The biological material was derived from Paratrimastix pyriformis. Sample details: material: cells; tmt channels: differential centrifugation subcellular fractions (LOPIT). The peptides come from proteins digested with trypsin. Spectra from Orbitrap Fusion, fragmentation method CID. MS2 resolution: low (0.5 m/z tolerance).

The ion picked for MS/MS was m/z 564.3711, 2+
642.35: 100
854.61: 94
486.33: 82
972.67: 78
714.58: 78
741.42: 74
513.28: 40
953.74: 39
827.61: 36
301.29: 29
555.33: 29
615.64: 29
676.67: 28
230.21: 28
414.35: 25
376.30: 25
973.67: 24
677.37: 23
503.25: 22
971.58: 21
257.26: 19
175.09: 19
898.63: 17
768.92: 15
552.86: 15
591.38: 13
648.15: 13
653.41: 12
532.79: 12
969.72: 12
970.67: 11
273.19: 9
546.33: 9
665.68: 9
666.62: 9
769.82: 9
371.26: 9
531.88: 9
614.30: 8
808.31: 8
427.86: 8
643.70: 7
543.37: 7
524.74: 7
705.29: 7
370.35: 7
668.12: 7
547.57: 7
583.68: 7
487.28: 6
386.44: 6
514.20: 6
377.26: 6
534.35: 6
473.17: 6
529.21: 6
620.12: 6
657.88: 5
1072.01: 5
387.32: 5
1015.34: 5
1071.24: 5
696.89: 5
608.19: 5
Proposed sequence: [+229.1629]-ALVEVLVR (99%)
Calculated mass: 1126.7277 Da; Explained intensity: 57%; Protein: Telomere length regulation protein conserved domain-containing protein (PAPYR_6930, A0ABQ8UE57); Residues: 1691-1698
Peak labels: [(175.09, "y1"), (257.26, "y2-NH3"), (273.19, "a1"), (301.29, "b1"), (370.35, "y3-NH3"), (386.44, "a2"), (414.35, "b2"), (486.33, "y4"), (487.28, "y4 isotope"), (513.28, "b3"), (514.20, "b3 isotope"), (555.33, "p-H2O++"), (615.64, "y5"), (642.35, "b4"), (714.58, "y6"), (741.42, "b5"), (827.61, "y7"), (854.61, "b6"), (953.74, "b7")]